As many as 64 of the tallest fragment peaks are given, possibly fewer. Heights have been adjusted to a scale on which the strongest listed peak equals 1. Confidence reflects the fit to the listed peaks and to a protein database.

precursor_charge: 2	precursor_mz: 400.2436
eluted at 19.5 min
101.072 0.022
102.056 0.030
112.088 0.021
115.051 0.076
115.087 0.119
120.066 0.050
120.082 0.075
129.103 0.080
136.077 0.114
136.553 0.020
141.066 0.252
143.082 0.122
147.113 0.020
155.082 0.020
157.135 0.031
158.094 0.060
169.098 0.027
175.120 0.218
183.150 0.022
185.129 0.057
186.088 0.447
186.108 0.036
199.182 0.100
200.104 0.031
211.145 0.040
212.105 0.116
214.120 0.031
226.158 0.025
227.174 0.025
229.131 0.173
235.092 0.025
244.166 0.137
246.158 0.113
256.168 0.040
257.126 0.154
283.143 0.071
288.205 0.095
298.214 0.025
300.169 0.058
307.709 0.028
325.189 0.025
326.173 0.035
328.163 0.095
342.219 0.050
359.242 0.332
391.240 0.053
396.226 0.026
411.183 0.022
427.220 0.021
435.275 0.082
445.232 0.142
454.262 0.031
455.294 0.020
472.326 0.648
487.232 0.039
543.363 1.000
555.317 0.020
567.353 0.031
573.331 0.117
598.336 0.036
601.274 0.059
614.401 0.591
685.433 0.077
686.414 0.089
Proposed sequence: GGAAALIAR
Match confidence: 0.50
Other candidates: GGAAALLAR (prob. 0.50)
Peak identities (best match): y5+ 543.363; y4+ 472.326; y6+ 614.401; b3+ 186.088; y3+ 359.242; y1+ 175.120; y2-NH3+ 229.131; b4+ 257.126; AA internal 143.082; AA-CO internal 115.087; y2+ 246.158; LI-CO internal 199.182; b5+ 328.163; y7+ 685.433; b2+ 115.051; a3+ 158.094; a5+ 300.169; AL internal 185.129; parent-H2O++ 391.240; y3-NH3+ 342.219; AAL internal 256.168; GAA internal 200.104; AAA internal 214.120; AL-CO internal 157.135; LI internal 227.174; ALI internal 298.214; immonium R-NH3 112.088

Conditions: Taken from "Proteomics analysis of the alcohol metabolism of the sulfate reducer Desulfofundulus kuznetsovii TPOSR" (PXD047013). Taxonomy: Desulfofundulus sp. TPOSR. The sample: strain: TPOSR (DSM 110707); genome: GCF_011393055.1; material: cells; treatment: lactate (20 mM) as electron donor; time: mid-exponential phase. Protein digestion was performed with trypsin. Note that the data were acquired on Orbitrap Exploris 480 with HCD fragmentation.